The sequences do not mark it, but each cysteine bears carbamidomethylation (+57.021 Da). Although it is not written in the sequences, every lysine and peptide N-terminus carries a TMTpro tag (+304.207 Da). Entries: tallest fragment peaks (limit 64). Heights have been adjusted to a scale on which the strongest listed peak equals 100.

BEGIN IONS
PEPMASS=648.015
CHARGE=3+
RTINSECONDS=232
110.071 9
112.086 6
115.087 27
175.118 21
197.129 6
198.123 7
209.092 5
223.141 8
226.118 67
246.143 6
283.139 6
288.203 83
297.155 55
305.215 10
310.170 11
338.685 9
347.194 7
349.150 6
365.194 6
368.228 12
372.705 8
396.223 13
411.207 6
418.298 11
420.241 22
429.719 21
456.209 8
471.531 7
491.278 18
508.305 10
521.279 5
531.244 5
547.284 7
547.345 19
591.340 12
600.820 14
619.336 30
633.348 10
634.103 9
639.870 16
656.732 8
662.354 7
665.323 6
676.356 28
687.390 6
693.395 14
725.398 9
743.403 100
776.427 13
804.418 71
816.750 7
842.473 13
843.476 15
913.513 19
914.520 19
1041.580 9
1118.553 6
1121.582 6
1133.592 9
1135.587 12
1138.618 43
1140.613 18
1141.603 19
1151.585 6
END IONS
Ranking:
  DAQGQPQAVPVSGDLR | 99%
PTMs: only the fixed ones
Chemical formula: C76[13C]7H137N23[15N]2O28
Monoisotopic mass: 1941.0240 Da
Intensity explained: 64%
Backbone bonds with an ion: 12 of 15
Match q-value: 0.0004
Protein's organism: Homo sapiens
Observed mass: 1941.023 Da
Stretches of unproven order: P10-V11, S12-D14
Marked peaks: y1 (175.12); y2 (288.20); y5 (547.28); y7 (743.40); y8 (842.47); y9 (913.51); y10 (1041.58); y11 (1138.62); y13²⁺ (662.35); b1 (420.24); b2 (491.28); b3 (619.34); b4 (676.36); b5 (804.42); y7-H2O (725.40); y11-NH3 (1121.58); a3 (591.34); VP internal (197.13); QP-CO internal (198.12); QP internal (226.12); GQP internal (283.14); PQA internal (297.16); PQAV internal (396.22); PVSGD internal (456.21); imm. R-NH3 (112.09); intact tag (305.22); y9 13C (914.52)

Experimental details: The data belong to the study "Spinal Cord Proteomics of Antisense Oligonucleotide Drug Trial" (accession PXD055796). The sample was taken from Homo sapiens. Urea lysis, LysC/trypsin digestion, HLB desalting, TMT labelling with a pooled internal standard per batch, high-pH reversed-phase offline fractionation, nano C18 180-min gradient, data-dependent HCD MS/MS on Orbitrap Astral. Experimental condition: run type: fraction series; material: spinal cord tissue; extract: high-pH reversed-phase peptide fraction; fraction: 49. Enzymatic digestion was performed using trypsin. Instrument = Orbitrap Astral; fragmentation = HCD.